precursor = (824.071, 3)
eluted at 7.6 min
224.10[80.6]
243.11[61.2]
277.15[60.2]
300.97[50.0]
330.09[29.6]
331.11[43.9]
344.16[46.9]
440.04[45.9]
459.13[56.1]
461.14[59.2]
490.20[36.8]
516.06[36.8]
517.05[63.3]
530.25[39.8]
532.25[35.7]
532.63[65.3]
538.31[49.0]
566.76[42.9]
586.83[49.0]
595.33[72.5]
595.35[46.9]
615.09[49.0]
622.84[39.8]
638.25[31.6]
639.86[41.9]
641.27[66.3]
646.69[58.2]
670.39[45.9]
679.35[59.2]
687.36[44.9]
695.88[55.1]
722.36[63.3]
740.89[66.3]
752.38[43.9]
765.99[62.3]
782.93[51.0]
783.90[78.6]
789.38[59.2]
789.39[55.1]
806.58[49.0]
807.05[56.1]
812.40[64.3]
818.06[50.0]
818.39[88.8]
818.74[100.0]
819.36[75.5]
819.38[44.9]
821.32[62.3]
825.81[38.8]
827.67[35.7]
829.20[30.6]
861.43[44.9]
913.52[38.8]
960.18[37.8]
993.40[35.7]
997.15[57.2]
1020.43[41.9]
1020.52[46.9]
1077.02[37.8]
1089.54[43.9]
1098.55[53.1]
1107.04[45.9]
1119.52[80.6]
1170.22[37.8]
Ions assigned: 243.11 y2 | 344.16 y3 | 530.25 y5 | 819.36 y8 | 993.40 y10 | 641.27 y13++ | 277.15 b2 | 538.31 b9++ | 595.35 b10++ | 695.88 b12++ | 1020.52 b19++ | 586.83 b10-NH3++ | 687.36 b12-NH3++ | 861.43 b16-NH3++ | 818.06 precursor-H2O+++ | 818.39 precursor-NH3+++
Assignment: LYIKRAQTTNSNSSSSSDVSTHS
Confidence: fairly high, 90%
Monoisotopic mass: 2469.1732 Da | Bonds covered: 10 of 22 | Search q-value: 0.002 | From protein: CLIP-associating protein 1 (Clasp1, Q80TV8) | Protein positions: 1513-1535 | Measured neutral mass: 2469.191 Da | Order not shown by the fragments: L1-Y2, I3-T9, S11-N12, S16-D18, H22-S23

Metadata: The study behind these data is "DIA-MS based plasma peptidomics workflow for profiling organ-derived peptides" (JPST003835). The sample was obtained from Mus musculus. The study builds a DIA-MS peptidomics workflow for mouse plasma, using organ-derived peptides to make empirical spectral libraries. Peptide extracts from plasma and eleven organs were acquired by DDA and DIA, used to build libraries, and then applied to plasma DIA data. Sample details: material: hippocampus; extract: endogenous peptide extract. No protease was used to prepare these peptides. MS/MS acquired on timsTOF HT.